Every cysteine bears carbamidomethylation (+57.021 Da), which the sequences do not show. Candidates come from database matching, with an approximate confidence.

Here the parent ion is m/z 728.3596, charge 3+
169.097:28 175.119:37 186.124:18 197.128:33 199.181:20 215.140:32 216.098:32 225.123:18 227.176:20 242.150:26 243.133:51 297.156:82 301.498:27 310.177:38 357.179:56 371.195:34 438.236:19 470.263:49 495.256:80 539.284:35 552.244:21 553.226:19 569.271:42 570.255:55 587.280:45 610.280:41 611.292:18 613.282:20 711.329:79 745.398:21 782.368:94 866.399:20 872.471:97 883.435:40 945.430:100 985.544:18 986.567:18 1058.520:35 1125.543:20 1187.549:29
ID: NTGSNLPAQIELYATDGGAYK
Reliability: 99%
Modified residues: none
Formula: C95H147N25O34
Calculated mass: 2182.0542 Da
Precursor mass error: +1.3 ppm
Explained intensity: 69%
Protein's organism: Streptomyces peucetius
Order not shown by the fragments: N1-T2, G3-L6, P7-Q9, G18-A19, Y20-K21
Identified fragments:
| m/z | ion |
|---|---|
| 169.097 | internal PA |
| 215.140 | internal IE-CO |
| 216.098 | b2 |
| 225.123 | internal IE-H2O |
| 242.150 | internal QI |
| 243.133 | internal IE |
| 297.156 | internal PAQ |
| 310.177 | y2 |
| 371.195 | internal QIE |
| 438.236 | y4 |
| 495.256 | y5 |
| 539.284 | internal PAQIE |
| 569.271 | b6-H2O |
| 570.255 | b6-NH3 |
| 587.280 | b6 |
| 610.280 | y6 |
| 711.329 | y7 |
| 782.368 | y8 |
| 866.399 | b9-NH3 |
| 883.435 | b9 |
| 945.430 | y9 |
| 1058.520 | y10 |
| 1125.543 | b11 |
| 1187.549 | y11 |

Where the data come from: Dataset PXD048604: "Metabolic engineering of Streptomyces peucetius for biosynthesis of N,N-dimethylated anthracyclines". The sample analysed here came from Streptomyces peucetius subsp. caesius. Biomass lysed in SDS buffer, chloroform-methanol precipitation, RapiGest, DTT/iodoacetamide, trypsin digestion, StageTip C18 desalting; nanoLC (HSS T3 C18) on Q Exactive HF, positive DDA, MaxQuant LFQ. Protease used: trypsin. Tandem mass spectra were obtained on Q Exactive HF by means of HCD fragmentation.